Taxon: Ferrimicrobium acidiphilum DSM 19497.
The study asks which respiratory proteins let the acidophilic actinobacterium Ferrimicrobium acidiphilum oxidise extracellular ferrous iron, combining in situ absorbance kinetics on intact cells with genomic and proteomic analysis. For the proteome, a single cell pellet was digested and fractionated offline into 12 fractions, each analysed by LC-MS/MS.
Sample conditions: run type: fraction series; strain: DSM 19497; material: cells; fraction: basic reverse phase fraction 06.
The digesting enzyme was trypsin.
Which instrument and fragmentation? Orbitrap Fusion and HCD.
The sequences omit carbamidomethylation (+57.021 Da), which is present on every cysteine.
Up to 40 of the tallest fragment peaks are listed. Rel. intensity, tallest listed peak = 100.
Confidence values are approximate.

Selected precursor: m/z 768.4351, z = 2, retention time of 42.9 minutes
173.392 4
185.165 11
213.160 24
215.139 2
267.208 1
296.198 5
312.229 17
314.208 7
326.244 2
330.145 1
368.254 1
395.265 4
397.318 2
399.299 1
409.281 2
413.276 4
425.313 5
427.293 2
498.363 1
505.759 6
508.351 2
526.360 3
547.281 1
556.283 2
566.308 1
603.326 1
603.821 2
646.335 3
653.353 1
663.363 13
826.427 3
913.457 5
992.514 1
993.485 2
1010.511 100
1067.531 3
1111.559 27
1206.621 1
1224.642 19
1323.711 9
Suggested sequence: VIVLTPSYPPFFR, near certain
Precursor mass error: +0.6 ppm
Matched intensity: 92%
Cleavages seen: 8 of 12
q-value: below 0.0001
Species: Ferrimicrobium acidiphilum
Neutral mass: 1534.856 Da
Peptide ends: one end was not made by the enzyme
Peak assignments:
- y4, 566.308
- y5, 663.363
- y6, 826.427
- y7, 913.457
- y8, 1010.511
- y8(2+), 505.759
- y9, 1111.559
- y9(2+), 556.283
- y10, 1224.642
- y11, 1323.711
- b2, 213.160
- b3, 312.229
- b4, 425.313
- b5, 526.360
- y5-NH3, 646.335
- y8-NH3, 993.485
- y9-H2O(2+), 547.281
- y10-H2O, 1206.621
- y10-H2O(2+), 603.821
- y11-H2O(2+), 653.353
- b5-H2O, 508.351
- a2, 185.165
- a4, 397.318
- a5, 498.363
- int LT, 215.139
- int VLT-H2O, 296.198
- int VLT, 314.208
- int IVL, 326.244
- int IVLT, 427.293